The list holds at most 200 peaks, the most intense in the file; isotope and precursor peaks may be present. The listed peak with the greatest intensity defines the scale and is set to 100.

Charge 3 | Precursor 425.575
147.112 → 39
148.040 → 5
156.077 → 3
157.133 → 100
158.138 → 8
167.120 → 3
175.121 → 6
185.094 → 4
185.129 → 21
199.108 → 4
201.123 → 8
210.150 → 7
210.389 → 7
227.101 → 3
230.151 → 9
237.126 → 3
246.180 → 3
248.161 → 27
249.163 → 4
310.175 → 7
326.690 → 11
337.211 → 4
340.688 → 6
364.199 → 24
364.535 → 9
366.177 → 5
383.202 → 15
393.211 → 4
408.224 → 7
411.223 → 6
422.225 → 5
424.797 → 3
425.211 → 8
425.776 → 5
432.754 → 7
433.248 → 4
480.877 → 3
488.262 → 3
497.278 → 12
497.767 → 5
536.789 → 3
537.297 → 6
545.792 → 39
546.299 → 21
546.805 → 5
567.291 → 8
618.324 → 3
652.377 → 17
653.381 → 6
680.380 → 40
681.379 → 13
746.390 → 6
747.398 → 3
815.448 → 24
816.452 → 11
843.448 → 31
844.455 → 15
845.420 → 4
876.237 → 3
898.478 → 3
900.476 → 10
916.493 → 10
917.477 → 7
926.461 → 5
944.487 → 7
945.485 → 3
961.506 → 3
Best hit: ALPERPSLYTK
Confidence in the match: 99%
PTMs: none
Chemical formula: C58H95N15O17
Calculated mass: 1273.7030 Da
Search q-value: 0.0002
Source protein: Prostate-specific antigen (KLK3, P07288)
Protein positions: 235-245
Cleavage: one end was not made by the enzyme
Identified fragments: 147.112 y(1), 157.133 a(2), 158.138 a(2) isotope, 167.120 b(2)-H2O, 185.094 internal PS, 185.129 b(2), 199.108 internal PE-CO, 201.123 internal SL, 227.101 internal PE, 230.151 y(2)-H2O, 248.161 y(2), 249.163 y(2) isotope, 364.199 y(9)+++, 364.535 y(9)+++ isotope, 383.202 internal PER, 393.211 b(4)-H2O, 411.223 b(4), 432.754 b(8)++, 488.262 y(8)-H2O++, 497.278 y(8)++, 536.789 y(9)-H2O++, 545.792 y(9)++, 567.291 internal PERPS

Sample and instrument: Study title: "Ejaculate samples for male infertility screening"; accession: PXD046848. Species sampled: Homo sapiens. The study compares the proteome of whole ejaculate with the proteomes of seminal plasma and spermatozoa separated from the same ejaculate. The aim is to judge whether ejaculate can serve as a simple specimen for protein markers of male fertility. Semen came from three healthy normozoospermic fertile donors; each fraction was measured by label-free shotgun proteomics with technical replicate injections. Sample conditions: material: whole ejaculate; clinical group: healthy normozoospermic fertile. Proteins were cut into peptides with trypsin. Instrument used: Q Exactive HF.